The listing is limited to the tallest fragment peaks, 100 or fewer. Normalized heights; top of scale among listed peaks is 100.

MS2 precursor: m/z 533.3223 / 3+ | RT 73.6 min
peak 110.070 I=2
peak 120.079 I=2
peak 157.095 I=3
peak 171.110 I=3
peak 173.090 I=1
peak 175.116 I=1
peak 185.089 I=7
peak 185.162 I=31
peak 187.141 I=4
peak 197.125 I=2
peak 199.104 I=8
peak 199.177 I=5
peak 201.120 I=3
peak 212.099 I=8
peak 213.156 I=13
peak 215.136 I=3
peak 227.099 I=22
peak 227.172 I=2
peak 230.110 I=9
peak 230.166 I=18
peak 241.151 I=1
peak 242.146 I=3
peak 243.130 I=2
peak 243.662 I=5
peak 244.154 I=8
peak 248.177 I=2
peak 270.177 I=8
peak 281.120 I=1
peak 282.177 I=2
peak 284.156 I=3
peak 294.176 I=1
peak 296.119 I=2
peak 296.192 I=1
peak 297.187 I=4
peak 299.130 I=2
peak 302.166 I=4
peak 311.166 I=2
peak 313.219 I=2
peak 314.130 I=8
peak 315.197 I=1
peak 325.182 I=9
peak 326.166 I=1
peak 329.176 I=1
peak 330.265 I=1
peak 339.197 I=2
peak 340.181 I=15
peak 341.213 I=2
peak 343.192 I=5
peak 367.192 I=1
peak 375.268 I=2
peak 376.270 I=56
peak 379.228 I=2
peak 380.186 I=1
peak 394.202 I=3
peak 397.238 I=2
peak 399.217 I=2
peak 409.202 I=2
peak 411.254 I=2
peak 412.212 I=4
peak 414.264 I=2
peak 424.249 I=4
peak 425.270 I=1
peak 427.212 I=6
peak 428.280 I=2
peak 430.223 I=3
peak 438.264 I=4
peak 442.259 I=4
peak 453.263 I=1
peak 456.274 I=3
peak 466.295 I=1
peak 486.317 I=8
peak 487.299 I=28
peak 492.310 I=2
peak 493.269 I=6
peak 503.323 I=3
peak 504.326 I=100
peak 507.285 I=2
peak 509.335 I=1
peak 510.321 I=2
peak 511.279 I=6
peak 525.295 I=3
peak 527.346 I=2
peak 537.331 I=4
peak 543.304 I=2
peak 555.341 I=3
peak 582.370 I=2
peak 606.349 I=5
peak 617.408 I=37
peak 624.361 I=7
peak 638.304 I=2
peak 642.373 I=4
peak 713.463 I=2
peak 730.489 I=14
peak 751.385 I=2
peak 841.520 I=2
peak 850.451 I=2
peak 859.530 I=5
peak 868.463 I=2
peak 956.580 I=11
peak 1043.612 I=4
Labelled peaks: 376.270 y1 +K[TMT6plex], 504.326 y2 +Q, 617.408 y3 +I, 730.489 y4 +L, 859.530 y5 +E, 956.580 y6 +P, 1043.612 y7 +S, 213.156 b2 +VL, 270.177 b3 +G, 341.213 b4 +A, 442.259 b5 +T, 555.341 b6 +L, 642.373 b7 +S, 868.463 b9 +PE, 486.317 y2-H2O, 487.299 y2-NH3, 244.154 y2-NH3++, 713.463 y4-NH3, 841.520 y5-H2O, 424.249 b5-H2O, 537.331 b6-H2O, 624.361 b7-H2O, 850.451 b9-H2O, 185.162 a2, 313.219 a4, 414.264 a5, 527.346 a6, 157.095 int SP-CO, 171.110 int LG, 173.090 int AT, 185.089 int SP, 187.141 int TL-CO, 197.125 int TL-H2O, 199.104 int PE-CO, 199.177 int LI-CO, 201.120 int LS, 212.099 int GAT-H2O, 215.136 int TL, 227.099 int PE, 227.172 int LI, 230.110 int GAT, 242.146 int IQ, 243.130 int EL, 284.156 int TLS-H2O, 296.119 int SPE-H2O, 302.166 int TLS, 314.130 int SPE, 340.181 int PEL, 343.192 int LGAT, 399.217 int TLSP, 427.212 int LSPE, 453.263 int PELI, 230.166 cleaved tag
Peptide: VLGATLSPELIQK[TMT6plex] [very strong]
Formula: C70[13C]4H129N16[15N]O21
Calculated monoisotopic mass: 1596.9653 Da
Precursor error: -12.7 ppm
Matched intensity: 82%
Bonds covered: 11 of 12
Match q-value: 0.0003
Protein: Puromycin-sensitive aminopeptidase (Npepps, Q11011)
Position in protein: 783-795
Protein's organism: Mus musculus
Stretches of unproven order: V1-L2

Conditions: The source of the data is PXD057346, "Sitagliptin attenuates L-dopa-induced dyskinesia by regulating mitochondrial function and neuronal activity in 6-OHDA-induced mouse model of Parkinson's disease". Sample species: Mus musculus. Conditions of this sample: run type: fraction series; material: striatum; mixed conditions: vehicle + L-dopa and sitagliptin + L-dopa; fraction: fraction 05. The sample was digested using trypsin. MS2 spectra: HCD, acquired on Orbitrap Exploris 240.